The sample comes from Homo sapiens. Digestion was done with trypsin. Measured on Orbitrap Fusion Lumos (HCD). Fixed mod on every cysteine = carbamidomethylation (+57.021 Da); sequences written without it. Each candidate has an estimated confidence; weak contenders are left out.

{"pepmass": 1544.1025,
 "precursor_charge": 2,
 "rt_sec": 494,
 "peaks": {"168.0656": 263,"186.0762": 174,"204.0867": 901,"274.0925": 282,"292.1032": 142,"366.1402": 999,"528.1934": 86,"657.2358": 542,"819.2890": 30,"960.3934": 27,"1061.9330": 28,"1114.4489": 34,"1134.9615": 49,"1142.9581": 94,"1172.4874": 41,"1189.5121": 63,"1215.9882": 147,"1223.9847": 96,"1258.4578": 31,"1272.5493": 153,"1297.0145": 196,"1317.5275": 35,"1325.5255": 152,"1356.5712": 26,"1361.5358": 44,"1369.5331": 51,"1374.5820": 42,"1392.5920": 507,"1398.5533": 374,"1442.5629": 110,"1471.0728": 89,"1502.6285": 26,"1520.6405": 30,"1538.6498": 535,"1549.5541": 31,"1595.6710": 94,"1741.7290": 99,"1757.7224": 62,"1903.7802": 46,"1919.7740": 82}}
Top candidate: none found
Measured neutral mass: 3086.190 Da